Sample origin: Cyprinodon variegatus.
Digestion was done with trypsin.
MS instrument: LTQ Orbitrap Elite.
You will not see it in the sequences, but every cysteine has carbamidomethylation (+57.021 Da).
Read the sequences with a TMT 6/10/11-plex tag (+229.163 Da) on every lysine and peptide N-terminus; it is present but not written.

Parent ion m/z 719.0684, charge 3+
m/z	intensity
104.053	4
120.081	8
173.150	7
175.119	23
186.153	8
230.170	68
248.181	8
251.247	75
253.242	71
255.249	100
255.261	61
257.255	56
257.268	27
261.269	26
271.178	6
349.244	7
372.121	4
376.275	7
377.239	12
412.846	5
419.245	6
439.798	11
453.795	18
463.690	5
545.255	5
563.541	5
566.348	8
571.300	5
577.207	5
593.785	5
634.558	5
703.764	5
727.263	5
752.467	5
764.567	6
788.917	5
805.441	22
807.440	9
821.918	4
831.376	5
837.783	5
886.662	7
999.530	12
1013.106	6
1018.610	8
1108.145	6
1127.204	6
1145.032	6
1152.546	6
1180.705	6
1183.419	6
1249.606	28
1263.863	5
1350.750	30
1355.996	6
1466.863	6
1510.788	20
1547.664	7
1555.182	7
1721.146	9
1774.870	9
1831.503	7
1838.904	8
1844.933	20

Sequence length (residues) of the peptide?
Peptide length = 14 residues.

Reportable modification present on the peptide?
None.

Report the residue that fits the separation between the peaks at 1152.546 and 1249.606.
Gap 97.060: proline (P), residue mass 97.053.

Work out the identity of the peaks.
104.053: imm. M
120.081: imm. F
175.119: y(1)
230.170: whole tag
271.178: y(2)-NH3
349.244: a(1)
377.239: b(1)
419.245: y(3)
453.795: b(4)²⁺
805.441: y(6)
1152.546: y(9)
1249.606: y(10)
1350.750: b(8)
1510.788: b(9)

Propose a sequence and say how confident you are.
FATKPMTDCLLMLR (99%)